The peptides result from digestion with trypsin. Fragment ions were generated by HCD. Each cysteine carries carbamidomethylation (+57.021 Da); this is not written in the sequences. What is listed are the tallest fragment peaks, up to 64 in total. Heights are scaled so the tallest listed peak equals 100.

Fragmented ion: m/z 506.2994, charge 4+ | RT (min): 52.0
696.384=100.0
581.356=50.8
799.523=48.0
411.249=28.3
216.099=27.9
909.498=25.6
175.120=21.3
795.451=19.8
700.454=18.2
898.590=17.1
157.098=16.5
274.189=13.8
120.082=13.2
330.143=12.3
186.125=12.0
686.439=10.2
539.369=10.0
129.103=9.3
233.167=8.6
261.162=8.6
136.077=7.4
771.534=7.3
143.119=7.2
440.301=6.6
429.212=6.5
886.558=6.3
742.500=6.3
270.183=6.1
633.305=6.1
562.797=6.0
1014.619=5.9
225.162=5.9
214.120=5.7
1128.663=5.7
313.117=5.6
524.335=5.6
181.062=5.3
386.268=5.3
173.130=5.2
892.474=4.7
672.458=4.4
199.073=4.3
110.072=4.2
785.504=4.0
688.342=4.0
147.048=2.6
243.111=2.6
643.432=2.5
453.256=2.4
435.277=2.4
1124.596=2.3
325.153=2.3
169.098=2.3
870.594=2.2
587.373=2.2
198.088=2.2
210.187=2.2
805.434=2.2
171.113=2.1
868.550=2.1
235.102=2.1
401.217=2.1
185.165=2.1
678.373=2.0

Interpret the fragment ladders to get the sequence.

The precursor's neutral mass is 2021.168 Da, given m/z 506.2994 and charge 4+.

Starting from water plus a proton (19.018), the y series reads from the C-terminus:
y1 175.120: +156.102 = R
y2 274.189: +99.069 = V
y3 411.249: +137.060 = H
y4 524.335: +113.086 = L/I
y5 581.356: +57.021 = G
y6 696.384: +115.028 = D
y7 795.451: +99.067 = V
y8 909.498: +114.047 = N
y10 1124.596: +215.098 = a gap that fits N + T, or Q + S (order open)
Last y -> MH+ (whole peptide): 897.58 = a gap, left open

b fragments, read from the N-terminus, starting with one proton (1.007):
b? 157.098: +156.091 = a gap that fits R, or G + V (order open)
b? 270.183: +113.085 = L/I
b? 539.369: +269.186 = a gap that fits L/I + R (order open)
b? 686.439: +147.070 = F
b? 799.523: +113.084 = L/I
b? 898.590: +99.067 = V

That gives (156.091 Da)L(269.186 Da)FLV(215.098 Da)NVDGLHVR; these steps do not settle the rest. Mass does not tell L from I, so L stands for either.

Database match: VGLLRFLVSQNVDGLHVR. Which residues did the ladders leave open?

Gap 156.091 -> VG (156.090)
Gap 269.186 -> LR (269.185)
Gap 215.098 -> SQ (215.091)
The peptide's calculated mass is 2021.153 Da.

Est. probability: 99%
What each peak is:
110.072  imm H
120.082  imm F
129.103  a2
143.119  int. GL-CO
157.098  b2
171.113  int. GL
175.120  y1
186.125  int. NV-CO
198.088  int. SQ-H2O
214.120  int. NV
216.099  int. SQ
233.167  int. FL-CO
243.111  int. QN
261.162  int. FL
270.183  b3
274.189  y2
330.143  int. SQN
411.249  y3
429.212  int. VSQN
440.301  int. GLLR
524.335  y4
539.369  b5
562.797  y10++
581.356  y5
678.373  y6-H2O
686.439  b6
696.384  y6
771.534  a7
795.451  y7
799.523  b7
870.594  a8
892.474  y8-NH3
898.590  b8
909.498  y8
1124.596  y10